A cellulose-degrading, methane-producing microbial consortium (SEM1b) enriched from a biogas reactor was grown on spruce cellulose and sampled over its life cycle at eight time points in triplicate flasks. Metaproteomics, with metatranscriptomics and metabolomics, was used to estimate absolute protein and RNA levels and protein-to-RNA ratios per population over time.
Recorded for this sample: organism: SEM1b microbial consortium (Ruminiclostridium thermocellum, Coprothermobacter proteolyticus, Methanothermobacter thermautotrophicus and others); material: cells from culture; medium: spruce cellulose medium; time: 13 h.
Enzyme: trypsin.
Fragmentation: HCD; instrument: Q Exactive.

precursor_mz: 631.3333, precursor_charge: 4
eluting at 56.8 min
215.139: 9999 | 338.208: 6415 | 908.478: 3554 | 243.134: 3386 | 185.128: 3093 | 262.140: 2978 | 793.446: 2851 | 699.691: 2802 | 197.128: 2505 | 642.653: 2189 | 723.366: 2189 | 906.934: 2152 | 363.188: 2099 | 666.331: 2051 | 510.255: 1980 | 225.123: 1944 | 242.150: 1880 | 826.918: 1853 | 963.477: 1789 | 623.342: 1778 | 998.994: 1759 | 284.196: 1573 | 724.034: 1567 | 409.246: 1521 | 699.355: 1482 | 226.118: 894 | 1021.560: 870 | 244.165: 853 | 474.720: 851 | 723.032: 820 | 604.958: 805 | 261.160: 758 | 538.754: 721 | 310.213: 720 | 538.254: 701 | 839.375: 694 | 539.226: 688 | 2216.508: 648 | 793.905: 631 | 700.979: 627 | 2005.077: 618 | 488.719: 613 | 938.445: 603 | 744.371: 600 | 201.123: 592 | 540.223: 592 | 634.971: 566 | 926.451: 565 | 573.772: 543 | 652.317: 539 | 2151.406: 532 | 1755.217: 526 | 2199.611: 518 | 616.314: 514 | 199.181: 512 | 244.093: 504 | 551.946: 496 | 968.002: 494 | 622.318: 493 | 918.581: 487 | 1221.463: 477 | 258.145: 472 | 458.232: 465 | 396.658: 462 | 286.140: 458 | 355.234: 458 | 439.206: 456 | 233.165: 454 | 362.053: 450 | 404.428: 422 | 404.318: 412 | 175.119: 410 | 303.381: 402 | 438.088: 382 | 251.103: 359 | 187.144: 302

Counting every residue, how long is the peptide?
Peptide length = 22 residues.

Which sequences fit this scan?
1. ELLAVALC[Carbamidomethyl]HEIDHLDGILFTDK - very high, 99%

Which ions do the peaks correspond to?
215.139 → a2
338.208 → b3-H2O
908.478 → y8
243.134 → b2
185.128 → LA internal
262.140 → y2
793.446 → y7
699.691 → y18^3+i
642.653 → y16^3
906.934 → y15^2
363.188 → y3
666.331 → y17^3
510.255 → y4
225.123 → b2-H2O
242.150 → AVA internal
826.918 → y14^2
963.477 → y16^2
623.342 → y5
998.994 → y17^2
284.196 → LAV internal
409.246 → b4-H2O
699.355 → y18^3
1021.560 → y9
723.032 → y19^3
604.958 → y15^3
261.160 → LF internal
540.223 → LC[Carbamidomethyl]HE internal
286.140 → LDG internal
355.234 → LAVA internal
233.165 → LF-CO internal

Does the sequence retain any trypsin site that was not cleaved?
No, none.

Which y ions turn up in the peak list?
y2, y3, y4, y5, y7, y8, y9, y14, y15, y16, y17, y18 and y19.